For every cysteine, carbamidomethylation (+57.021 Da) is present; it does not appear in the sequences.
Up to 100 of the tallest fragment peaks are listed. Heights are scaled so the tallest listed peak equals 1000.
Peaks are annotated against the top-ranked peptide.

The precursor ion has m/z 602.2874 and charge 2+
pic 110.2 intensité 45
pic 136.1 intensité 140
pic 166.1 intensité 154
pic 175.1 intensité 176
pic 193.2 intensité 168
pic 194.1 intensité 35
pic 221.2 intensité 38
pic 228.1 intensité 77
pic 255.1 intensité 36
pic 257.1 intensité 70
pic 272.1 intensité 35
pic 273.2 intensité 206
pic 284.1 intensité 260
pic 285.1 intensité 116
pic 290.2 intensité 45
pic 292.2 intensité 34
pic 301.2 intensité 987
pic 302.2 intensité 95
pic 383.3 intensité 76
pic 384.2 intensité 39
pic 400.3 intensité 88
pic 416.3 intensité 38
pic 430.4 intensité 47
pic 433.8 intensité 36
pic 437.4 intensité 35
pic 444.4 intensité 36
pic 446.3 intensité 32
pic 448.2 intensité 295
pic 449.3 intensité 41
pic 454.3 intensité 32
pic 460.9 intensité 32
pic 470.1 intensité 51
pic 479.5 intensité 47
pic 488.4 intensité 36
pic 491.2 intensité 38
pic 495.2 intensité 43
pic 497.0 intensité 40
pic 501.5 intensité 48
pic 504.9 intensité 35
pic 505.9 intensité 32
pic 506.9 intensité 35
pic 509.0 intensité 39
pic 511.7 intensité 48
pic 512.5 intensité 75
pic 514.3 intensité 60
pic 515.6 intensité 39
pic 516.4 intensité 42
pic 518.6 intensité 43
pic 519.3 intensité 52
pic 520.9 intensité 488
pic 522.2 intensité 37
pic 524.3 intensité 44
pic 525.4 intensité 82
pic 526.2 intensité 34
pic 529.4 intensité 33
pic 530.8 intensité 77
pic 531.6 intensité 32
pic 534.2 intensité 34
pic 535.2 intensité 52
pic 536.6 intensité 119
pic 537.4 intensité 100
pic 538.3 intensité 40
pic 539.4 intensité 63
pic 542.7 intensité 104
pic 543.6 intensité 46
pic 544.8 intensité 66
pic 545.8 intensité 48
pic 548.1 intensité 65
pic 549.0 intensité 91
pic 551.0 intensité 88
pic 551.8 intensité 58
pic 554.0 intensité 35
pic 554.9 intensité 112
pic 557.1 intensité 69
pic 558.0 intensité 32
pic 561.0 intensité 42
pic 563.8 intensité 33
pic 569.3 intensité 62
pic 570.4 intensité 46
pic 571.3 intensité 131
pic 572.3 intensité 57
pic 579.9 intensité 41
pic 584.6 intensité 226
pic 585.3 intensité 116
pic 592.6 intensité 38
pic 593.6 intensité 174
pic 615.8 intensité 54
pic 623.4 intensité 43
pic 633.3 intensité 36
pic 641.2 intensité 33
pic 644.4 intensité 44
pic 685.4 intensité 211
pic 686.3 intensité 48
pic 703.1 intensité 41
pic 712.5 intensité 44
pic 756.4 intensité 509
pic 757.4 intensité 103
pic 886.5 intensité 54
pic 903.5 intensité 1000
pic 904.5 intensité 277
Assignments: 903.5: y8; 301.2: b2; 756.4: y7; 520.9: y9^2+; 448.2: b3; 904.5: y8 isotope; 284.1: b2-17; 685.4: y6; 273.2: a2; 175.1: y1; 593.6: prec-18^2+; 571.3: y5; 757.4: y7 isotope; 400.3: y3; 383.3: y3-17; 514.3: y4; 572.3: y5 isotope; 519.3: b4; 686.3: y6 isotope; 449.3: b3 isotope; 633.3: b5
First choice: YHFANGNPQR
Confidence: 99%
Precursor mass error: +1.8 ppm | Matched intensity: 54% | From protein: Acetylornithine aminotransferase (argD, A0A147JA06) | Observed mass: 1202.560 Da

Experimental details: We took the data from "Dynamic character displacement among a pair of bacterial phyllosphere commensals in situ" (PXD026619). The study's record names Rhizobium sp. Leaf68 and Sphingomonas sp. Leaf257. Enzymatic digestion was performed using trypsin. MS instrument: Orbitrap Fusion | fragmentation: HCD. MS2 resolution: low (0.5 m/z tolerance).